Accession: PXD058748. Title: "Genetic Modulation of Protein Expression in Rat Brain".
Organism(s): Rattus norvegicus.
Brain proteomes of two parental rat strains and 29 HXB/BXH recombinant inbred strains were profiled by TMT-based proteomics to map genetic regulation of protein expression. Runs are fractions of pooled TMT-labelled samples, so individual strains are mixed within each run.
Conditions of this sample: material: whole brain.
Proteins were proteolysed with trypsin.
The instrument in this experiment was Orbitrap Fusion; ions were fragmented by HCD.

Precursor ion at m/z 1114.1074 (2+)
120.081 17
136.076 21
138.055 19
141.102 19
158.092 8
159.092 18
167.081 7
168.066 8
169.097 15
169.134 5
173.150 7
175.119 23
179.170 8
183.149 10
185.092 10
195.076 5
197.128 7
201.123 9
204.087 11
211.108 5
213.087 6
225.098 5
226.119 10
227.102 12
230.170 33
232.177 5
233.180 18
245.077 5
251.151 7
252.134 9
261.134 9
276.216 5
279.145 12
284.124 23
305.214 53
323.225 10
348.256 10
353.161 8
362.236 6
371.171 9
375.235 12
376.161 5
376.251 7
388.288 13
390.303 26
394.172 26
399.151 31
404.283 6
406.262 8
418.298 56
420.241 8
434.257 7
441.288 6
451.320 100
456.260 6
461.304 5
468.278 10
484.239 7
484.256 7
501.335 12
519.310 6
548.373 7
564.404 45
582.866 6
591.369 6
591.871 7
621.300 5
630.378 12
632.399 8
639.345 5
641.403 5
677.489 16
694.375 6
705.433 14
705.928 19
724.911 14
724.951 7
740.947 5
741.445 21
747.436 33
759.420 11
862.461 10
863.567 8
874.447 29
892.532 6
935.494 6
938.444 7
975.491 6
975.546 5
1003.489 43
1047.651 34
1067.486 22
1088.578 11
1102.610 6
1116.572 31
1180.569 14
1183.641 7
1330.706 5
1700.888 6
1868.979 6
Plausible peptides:
* [TMTpro]-LM[Oxidation]EEDELPSWIIK[TMTpro], probability 99%
Elemental formula: C89[13C]14H165N17[15N]4O30S | Bonds covered: 9 of 12 | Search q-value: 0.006 | Measured neutral mass: 2226.200 Da | Residues whose order the peaks leave open: M2-E3, E4-D5, P8-S9
Identified fragments: 451.32: y1, 564.40: y2, 677.49: y3, 863.57: y4, 1047.65: y6, 418.30: b1, 694.38: b3, 938.44: b5, 1067.49: b6, 1180.57: b7, 501.34: b2-CH4SO, 630.38: b3-CH4SO, 759.42: b4-CH4SO, 874.45: b5-CH4SO, 1003.49: b6-CH4SO, 1116.57: b7-CH4SO, 390.30: a1, 353.16: int PSW-H2O, 371.17: int PSW, 484.26: int LPSW, 159.09: imm W, 305.21: whole tag